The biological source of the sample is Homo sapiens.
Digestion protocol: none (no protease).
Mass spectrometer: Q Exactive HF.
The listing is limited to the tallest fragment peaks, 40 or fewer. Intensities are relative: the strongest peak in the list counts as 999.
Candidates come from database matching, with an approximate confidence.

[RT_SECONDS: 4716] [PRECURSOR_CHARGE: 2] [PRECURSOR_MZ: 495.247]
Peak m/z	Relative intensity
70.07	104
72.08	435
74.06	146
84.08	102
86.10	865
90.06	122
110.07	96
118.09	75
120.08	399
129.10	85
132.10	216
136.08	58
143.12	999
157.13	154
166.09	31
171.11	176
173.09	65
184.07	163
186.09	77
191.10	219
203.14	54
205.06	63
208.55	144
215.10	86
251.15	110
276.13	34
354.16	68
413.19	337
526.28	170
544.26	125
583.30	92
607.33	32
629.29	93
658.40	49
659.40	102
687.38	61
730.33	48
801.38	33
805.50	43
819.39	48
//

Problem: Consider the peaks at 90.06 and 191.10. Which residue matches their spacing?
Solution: The interval measures 101.04 and matches threonine (T), residue mass 101.05.

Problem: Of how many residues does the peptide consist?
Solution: Number of residues: 9.

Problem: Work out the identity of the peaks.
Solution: 74.06: immonium T; 86.10: immonium L/I; 90.06: y1; 110.07: immonium H; 120.08: immonium F; 143.12: a2; 171.11: b2; 173.09: y2-H2O; 191.10: y2; 205.06: int. CT; 251.15: int. HI; 276.13: int. FQ; 354.16: int. HIC; 413.19: int. FQH; 526.28: int. LFQH; 544.26: y5; 583.30: b5; 801.38: y7-H2O; 819.39: y7

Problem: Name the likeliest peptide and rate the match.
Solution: GLFQHICTA (very strong, 99%)

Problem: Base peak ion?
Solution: The ion a2 accounts for m/z 143.12: the first 2 residues (GL), charge 1+, minus CO.

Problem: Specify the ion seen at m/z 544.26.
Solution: Identity of m/z 544.26: y5 - the last 5 residues (HICTA), charge 1+.

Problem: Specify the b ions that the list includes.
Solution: b2 and b5.

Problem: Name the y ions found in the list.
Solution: y1, y2, y5 and y7.